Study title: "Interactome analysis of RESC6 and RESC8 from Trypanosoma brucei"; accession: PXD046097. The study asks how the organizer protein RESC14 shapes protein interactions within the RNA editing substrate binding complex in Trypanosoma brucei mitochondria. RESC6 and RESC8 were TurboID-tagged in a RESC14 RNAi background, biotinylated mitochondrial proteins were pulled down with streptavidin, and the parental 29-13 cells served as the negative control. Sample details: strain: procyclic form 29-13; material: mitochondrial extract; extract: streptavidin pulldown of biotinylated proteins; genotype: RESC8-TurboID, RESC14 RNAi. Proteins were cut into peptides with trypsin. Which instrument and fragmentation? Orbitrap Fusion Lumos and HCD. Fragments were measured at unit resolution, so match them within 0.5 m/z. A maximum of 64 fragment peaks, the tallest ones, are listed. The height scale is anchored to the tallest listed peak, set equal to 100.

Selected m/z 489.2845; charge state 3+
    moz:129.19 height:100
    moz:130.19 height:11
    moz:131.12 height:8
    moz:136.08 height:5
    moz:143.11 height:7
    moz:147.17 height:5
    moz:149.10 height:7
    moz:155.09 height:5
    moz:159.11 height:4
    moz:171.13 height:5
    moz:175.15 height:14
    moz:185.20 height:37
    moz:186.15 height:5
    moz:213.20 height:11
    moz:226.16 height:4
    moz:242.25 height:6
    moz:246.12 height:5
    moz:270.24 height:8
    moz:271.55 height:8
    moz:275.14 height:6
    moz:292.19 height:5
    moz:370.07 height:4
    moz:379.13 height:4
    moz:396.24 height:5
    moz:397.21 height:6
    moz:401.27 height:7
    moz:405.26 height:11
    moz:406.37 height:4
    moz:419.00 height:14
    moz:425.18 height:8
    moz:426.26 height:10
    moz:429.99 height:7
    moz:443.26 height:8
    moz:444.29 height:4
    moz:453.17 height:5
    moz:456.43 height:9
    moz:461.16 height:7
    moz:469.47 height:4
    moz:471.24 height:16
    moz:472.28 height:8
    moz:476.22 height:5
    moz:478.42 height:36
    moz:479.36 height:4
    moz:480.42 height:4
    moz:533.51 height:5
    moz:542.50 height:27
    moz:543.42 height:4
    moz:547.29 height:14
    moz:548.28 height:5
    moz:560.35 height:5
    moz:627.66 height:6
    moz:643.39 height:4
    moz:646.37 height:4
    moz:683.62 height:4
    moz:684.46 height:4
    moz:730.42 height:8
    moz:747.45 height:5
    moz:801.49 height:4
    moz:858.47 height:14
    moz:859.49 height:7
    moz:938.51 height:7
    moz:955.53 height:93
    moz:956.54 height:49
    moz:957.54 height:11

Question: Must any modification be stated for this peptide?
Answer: No reportable modification.

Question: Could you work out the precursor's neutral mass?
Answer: Computed: 1464.832 Da. Method: (m/z − 1.00728) × 3.

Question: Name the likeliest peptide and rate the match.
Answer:
1. VLGLKPGASTHMVR (near certain, 99%)

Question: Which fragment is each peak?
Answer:
m/z 175.15: y1+
m/z 405.26: y3+
m/z 271.55: y4++
m/z 643.39: y5+
m/z 730.42: y6+
m/z 801.49: y7+
m/z 401.27: y7++
m/z 858.47: y8+
m/z 955.53: y9+
m/z 478.42: y9++
m/z 542.50: y10++
m/z 419.00: y12+++
m/z 456.43: y13+++
m/z 213.20: b2+
m/z 270.24: b3+
m/z 646.37: b13++
m/z 938.51: y9-NH3+
m/z 185.20: a2+
m/z 242.25: a3+
m/z 859.49: y8+ 13C
m/z 956.54: y9+ 13C

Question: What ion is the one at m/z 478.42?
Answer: mz=478.42; ion=y9++; description=the last 9 residues (PGASTHMVR), charge 2+